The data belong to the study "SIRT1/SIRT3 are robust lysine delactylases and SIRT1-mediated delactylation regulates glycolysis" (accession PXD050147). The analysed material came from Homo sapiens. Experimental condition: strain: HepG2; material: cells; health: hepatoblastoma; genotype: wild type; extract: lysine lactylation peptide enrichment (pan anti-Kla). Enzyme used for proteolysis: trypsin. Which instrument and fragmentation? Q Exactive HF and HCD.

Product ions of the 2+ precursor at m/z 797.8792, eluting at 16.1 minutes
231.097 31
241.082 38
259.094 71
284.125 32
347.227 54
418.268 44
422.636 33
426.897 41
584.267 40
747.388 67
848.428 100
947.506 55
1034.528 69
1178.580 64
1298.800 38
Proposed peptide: EEASGSSVTAEEAK[+72.0211]K 0.85 or another sequence or form 0.15
Molecular formula: C64H107N17O30 | Calculated mass: 1593.7370 Da | Precursor mass error: +4.3 ppm | Bonds covered: 8 of 14
Annotated peaks:
ion	m/z
y2	347.227
y3	418.268
y6	747.388
y7	848.428
y8	947.506
y9	1034.528
y11	1178.580
b2	259.094
b2-H2O	241.082
a2	231.097